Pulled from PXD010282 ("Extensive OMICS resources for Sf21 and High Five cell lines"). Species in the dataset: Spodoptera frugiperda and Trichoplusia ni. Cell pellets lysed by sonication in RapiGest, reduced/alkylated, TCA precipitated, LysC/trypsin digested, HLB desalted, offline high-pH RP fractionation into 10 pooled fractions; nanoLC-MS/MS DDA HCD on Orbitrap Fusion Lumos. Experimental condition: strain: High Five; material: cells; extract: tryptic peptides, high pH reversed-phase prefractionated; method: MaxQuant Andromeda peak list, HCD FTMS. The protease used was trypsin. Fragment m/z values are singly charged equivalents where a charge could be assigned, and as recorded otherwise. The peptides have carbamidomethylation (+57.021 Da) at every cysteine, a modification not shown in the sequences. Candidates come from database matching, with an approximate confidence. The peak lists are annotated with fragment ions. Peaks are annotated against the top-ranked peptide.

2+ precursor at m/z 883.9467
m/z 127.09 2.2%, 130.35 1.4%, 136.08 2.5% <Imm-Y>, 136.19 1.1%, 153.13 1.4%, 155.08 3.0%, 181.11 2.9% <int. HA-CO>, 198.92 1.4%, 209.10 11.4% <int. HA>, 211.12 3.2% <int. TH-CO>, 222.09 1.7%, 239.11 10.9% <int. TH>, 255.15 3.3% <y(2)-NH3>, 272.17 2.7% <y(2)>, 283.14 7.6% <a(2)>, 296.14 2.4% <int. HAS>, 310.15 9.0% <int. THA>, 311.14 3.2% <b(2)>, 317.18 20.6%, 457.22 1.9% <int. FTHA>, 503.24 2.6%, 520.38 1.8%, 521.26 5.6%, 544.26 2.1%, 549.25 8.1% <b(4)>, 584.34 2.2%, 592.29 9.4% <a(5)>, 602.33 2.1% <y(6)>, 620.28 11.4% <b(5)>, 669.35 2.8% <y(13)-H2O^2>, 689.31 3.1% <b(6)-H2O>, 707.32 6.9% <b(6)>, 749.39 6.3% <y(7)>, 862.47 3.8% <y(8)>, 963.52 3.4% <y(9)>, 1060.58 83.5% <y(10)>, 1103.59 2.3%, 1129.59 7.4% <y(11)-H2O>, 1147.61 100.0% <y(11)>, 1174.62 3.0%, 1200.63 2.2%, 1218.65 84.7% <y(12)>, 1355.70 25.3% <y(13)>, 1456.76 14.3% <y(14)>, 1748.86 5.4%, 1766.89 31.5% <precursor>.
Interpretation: YFTHASPTLFSAATPR (almost certain)
Theoretical neutral mass: 1765.8788 Da
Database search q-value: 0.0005
Neutral mass: 1765.879 Da
Order not shown by the fragments: Y1-F2, S11-T14, P15-R16